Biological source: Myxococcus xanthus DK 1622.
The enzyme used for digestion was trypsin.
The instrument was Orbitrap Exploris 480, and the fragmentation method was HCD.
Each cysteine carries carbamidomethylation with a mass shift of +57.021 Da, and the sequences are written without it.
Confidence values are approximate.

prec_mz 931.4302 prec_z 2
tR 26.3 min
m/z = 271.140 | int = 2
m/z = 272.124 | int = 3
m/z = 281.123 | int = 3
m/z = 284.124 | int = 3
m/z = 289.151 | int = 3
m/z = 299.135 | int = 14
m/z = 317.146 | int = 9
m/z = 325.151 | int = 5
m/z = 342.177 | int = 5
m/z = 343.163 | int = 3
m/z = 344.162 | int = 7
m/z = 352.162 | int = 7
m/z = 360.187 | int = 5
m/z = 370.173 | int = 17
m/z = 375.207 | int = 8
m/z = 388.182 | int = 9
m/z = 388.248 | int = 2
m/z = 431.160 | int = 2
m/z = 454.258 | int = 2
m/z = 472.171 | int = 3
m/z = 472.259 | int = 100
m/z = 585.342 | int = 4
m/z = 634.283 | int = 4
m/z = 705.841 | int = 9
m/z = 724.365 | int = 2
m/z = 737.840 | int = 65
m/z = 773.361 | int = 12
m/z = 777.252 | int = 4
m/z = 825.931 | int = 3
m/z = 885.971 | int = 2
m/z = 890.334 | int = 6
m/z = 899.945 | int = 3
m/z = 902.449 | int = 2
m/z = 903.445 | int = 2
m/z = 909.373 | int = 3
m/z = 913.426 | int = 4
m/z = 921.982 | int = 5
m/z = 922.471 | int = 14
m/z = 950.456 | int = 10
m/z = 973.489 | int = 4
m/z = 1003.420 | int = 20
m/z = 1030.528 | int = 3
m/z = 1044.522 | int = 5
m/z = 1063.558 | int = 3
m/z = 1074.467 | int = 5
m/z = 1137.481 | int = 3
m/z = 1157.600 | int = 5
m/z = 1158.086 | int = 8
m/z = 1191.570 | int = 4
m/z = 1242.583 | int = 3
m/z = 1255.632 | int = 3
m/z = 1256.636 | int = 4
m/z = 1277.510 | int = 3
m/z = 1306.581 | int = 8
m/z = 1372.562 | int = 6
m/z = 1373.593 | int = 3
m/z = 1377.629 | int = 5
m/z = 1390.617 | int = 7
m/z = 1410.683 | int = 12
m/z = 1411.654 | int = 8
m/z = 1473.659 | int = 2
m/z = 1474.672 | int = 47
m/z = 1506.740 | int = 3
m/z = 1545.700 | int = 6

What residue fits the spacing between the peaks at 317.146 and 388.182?
Gap of 71.036 observed, consistent with residue mass 71.037 for alanine (A).

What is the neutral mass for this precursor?
1860.846 Da, found by subtracting 1.00728 from the m/z and multiplying the difference by 2.

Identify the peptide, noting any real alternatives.
  ASGTAPADM[Oxidation]ACDLLPPMK (confidence 99%)

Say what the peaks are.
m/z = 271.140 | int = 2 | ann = unknown
m/z = 272.124 | int = 3 | ann = unknown
m/z = 281.123 | int = 3 | ann = unknown
m/z = 284.124 | int = 3 | ann = int PAD
m/z = 289.151 | int = 3 | ann = a4
m/z = 299.135 | int = 14 | ann = b4-H2O
m/z = 317.146 | int = 9 | ann = b4
m/z = 325.151 | int = 5 | ann = unknown
m/z = 342.177 | int = 5 | ann = unknown
m/z = 343.163 | int = 3 | ann = unknown
m/z = 344.162 | int = 7 | ann = unknown
m/z = 352.162 | int = 7 | ann = unknown
m/z = 360.187 | int = 5 | ann = a5
m/z = 370.173 | int = 17 | ann = b5-H2O
m/z = 375.207 | int = 8 | ann = y3
m/z = 388.182 | int = 9 | ann = b5
m/z = 388.248 | int = 2 | ann = unknown
m/z = 431.160 | int = 2 | ann = int PADM[Oxidation]
m/z = 454.258 | int = 2 | ann = unknown
m/z = 472.171 | int = 3 | ann = unknown
m/z = 472.259 | int = 100 | ann = y4
m/z = 585.342 | int = 4 | ann = y5
m/z = 634.283 | int = 4 | ann = unknown
m/z = 705.841 | int = 9 | ann = y13-CH4SO 2+
m/z = 724.365 | int = 2 | ann = unknown
m/z = 737.840 | int = 65 | ann = y13 2+
m/z = 773.361 | int = 12 | ann = y14 2+
m/z = 777.252 | int = 4 | ann = unknown
m/z = 825.931 | int = 3 | ann = unknown
m/z = 885.971 | int = 2 | ann = unknown
m/z = 890.334 | int = 6 | ann = unknown
m/z = 899.945 | int = 3 | ann = unknown
m/z = 902.449 | int = 2 | ann = unknown
m/z = 903.445 | int = 2 | ann = unknown
m/z = 909.373 | int = 3 | ann = unknown
m/z = 913.426 | int = 4 | ann = unknown
m/z = 921.982 | int = 5 | ann = unknown
m/z = 922.471 | int = 14 | ann = unknown
m/z = 950.456 | int = 10 | ann = unknown
m/z = 973.489 | int = 4 | ann = y8
m/z = 1003.420 | int = 20 | ann = unknown
m/z = 1030.528 | int = 3 | ann = unknown
m/z = 1044.522 | int = 5 | ann = y9
m/z = 1063.558 | int = 3 | ann = unknown
m/z = 1074.467 | int = 5 | ann = unknown
m/z = 1137.481 | int = 3 | ann = unknown
m/z = 1157.600 | int = 5 | ann = unknown
m/z = 1158.086 | int = 8 | ann = unknown
m/z = 1191.570 | int = 4 | ann = y10
m/z = 1242.583 | int = 3 | ann = y11-CH4SO
m/z = 1255.632 | int = 3 | ann = unknown
m/z = 1256.636 | int = 4 | ann = unknown
m/z = 1277.510 | int = 3 | ann = b13
m/z = 1306.581 | int = 8 | ann = y11
m/z = 1372.562 | int = 6 | ann = unknown
m/z = 1373.593 | int = 3 | ann = unknown
m/z = 1377.629 | int = 5 | ann = y12
m/z = 1390.617 | int = 7 | ann = unknown
m/z = 1410.683 | int = 12 | ann = y13-CH4SO
m/z = 1411.654 | int = 8 | ann = unknown
m/z = 1473.659 | int = 2 | ann = unknown
m/z = 1474.672 | int = 47 | ann = y13
m/z = 1506.740 | int = 3 | ann = unknown
m/z = 1545.700 | int = 6 | ann = y14